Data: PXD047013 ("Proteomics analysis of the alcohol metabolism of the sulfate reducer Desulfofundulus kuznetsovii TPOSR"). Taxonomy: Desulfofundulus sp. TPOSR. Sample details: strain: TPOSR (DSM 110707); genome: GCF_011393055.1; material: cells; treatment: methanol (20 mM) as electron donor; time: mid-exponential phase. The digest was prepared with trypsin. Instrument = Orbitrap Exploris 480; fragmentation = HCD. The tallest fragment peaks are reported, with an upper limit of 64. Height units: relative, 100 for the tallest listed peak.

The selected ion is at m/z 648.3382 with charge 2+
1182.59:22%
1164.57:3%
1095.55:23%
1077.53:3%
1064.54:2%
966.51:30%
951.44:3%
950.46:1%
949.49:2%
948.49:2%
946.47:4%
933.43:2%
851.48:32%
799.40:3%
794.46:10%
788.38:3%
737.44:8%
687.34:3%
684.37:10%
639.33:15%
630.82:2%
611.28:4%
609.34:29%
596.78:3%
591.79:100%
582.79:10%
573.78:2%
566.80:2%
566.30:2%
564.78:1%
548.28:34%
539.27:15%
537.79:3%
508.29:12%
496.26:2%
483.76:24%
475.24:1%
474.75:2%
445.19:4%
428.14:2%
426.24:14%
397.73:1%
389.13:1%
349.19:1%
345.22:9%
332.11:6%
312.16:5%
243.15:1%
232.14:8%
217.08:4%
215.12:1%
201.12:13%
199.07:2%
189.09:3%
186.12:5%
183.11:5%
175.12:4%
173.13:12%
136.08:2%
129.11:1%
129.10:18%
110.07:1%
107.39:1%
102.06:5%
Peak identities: 102.06: imm E, 129.11: imm R, 136.08: imm Y, 173.13: a2, 175.12: y1, 183.11: b2-H2O, 186.12: int. GK, 189.09: int. SE-CO, 199.07: int. SE-H2O, 201.12: b2, 215.12: y2-NH3, 217.08: int. SE, 232.14: y2, 243.15: int. GGK, 312.16: b3-H2O, 332.11: int. SEN[Deamidated], 345.22: y3, 389.13: int. SEN[Deamidated]G, 397.73: y7++, 426.24: y8++, 445.19: b4, 474.75: y9-H2O++, 475.24: y9-NH3++, 483.76: y9++, 508.29: y4, 539.27: y10-H2O++, 548.28: y10++, 582.79: y11-H2O++, 591.79: y11++, 609.34: y5, 639.33: precursor-H2O++, 687.34: b7, 737.44: y6, 788.38: b8, 794.46: y7, 851.48: y8, 933.43: b9-H2O, 948.49: y9-H2O, 951.44: b9, 966.51: y9, 1077.53: y10-H2O, 1095.55: y10, 1164.57: y11-H2O, 1182.59: y11
Leading candidate: ISEN[Deamidated]GGKTYLGR
P(correct): 0.99
Modified residues: deamidation on N4 | Elemental formula: C55H90N16O20 | Intensity explained: 88% | Backbone bonds with an ion: 11 of 11 | Neutral mass: 1294.662 Da | Residues whose order the peaks leave open: none